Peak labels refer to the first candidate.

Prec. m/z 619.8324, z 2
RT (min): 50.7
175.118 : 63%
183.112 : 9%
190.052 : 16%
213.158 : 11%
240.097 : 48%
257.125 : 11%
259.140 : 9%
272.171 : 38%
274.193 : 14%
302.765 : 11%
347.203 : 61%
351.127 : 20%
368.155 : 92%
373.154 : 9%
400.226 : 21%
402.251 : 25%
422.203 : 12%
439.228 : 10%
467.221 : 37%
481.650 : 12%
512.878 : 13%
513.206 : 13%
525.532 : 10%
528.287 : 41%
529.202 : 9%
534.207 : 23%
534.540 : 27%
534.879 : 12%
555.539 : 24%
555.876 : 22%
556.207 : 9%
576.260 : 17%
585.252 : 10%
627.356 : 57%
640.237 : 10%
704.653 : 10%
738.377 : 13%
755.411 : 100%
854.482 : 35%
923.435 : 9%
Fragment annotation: 175.12 [y1] | 272.17 [y2] | 400.23 [y3] | 528.29 [y4] | 627.36 [y5] | 755.41 [y6] | 854.48 [y7] | 257.13 [b2] | 240.10 [b2-NH3] | 368.16 [b3-NH3] | 467.22 [b4-NH3]
Suggested sequence: QQQVQVQQPR
Estimated confidence: 99%
Modifications: none; Calculated mass: 1237.6527 Da; Intensity explained: 55%; Bonds covered: 8 of 9; From protein: Uncharacterized protein (CHLRE_07g344900v5, A0A2K3DKV6); Residues: 199-208; Neutral mass: 1237.650 Da; Order taken from the database: none

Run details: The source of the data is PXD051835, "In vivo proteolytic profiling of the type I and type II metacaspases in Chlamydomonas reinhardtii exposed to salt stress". The sample was sourced from Chlamydomonas reinhardtii. Peptides were generated by digestion with trypsin. Measured on Q Exactive HF (HCD).